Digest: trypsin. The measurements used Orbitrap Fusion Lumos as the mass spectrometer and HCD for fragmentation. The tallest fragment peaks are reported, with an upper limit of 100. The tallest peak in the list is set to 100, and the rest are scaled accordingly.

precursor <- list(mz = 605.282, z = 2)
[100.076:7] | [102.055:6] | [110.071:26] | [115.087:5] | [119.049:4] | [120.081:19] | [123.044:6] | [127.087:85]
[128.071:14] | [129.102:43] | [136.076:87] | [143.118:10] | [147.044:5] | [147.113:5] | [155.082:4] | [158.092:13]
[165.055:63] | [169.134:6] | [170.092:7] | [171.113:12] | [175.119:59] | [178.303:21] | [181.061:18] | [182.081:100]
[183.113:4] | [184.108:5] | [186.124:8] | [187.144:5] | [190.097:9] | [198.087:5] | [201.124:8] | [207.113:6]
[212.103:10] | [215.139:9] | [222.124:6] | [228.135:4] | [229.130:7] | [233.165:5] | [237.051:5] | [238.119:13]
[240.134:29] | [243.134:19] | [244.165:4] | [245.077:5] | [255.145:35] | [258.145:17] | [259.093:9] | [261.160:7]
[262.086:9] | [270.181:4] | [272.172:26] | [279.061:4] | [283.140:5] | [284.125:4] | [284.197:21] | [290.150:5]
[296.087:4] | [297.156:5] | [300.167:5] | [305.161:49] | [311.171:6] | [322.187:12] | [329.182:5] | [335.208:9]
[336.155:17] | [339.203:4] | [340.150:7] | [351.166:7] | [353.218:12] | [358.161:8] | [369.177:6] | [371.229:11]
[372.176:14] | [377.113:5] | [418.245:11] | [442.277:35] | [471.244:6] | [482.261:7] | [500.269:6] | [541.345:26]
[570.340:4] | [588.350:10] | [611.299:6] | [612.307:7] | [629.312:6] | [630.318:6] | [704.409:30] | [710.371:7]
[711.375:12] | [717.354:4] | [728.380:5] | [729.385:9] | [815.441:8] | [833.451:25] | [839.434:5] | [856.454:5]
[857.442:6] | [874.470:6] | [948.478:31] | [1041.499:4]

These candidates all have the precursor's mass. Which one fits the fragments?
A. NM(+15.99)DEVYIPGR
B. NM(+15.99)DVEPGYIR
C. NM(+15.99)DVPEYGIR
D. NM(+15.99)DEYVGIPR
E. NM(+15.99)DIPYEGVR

D, i.e. NM(+15.99)DEYVGIPR. Matching b and y ions: 7 for A, 5 for B, 5 for C, 9 for D and 5 for E.

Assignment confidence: very strong, 99%
Ion assignments:
175.119,y1
272.172,y2
442.277,y4
541.345,y5
704.409,y6
833.451,y7
948.478,y8
262.086,b2
377.113,b3
158.092,y1-NH3
255.145,y2-NH3
815.441,y7-H2O
198.087,b2-CH4SO
270.181,int. VGI
102.055,immonium E
136.076,immonium Y